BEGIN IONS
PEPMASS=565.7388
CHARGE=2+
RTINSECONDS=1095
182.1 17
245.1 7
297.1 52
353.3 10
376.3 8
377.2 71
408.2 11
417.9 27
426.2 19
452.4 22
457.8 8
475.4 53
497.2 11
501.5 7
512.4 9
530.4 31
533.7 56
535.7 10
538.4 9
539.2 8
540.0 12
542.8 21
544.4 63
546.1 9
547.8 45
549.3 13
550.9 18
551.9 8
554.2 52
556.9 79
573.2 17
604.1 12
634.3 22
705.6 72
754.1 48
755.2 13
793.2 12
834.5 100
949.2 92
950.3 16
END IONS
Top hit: (tmt)-M(ox)PC(cam)AEDY
Probability: 99%
Alternative assignments: none found
Modified residues: a TMT 6/10/11-plex tag on the N-terminus, oxidation on M1 and carbamidomethylation on C3; Molecular formula: C44[13C]4H72N9[15N]O17S2; Backbone bonds with an ion: 5 of 6; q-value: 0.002; Species: Homo sapiens; Peptide ends: one end was not made by the enzyme; Order taken from the database: P2-C3
Assignments: 182.1 (y1), 297.1 (y2), 426.2 (y3), 497.2 (y4), 754.1 (y6), 377.2 (b1), 634.3 (b3), 705.6 (b4), 834.5 (b5), 949.2 (b6), 408.2 (y3-18), 556.9 (precursor-18^2), 755.2 (y6+i), 950.3 (b6+i)

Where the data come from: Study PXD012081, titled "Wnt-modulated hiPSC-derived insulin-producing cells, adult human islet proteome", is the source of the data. This one is from Homo sapiens. Cells and islets lysed, FASP digestion, TMT 11-plex labelling, offline basic pH reversed-phase fractionation into 12 fractions; nanoLC (Accucore C18, 2.5 h gradient) on Orbitrap Fusion with multi-notch SPS-MS3 quantification. Protease used: trypsin. MS2 spectra: CID, acquired on Orbitrap Fusion. Fragments were measured at unit resolution, so match them within 0.5 m/z.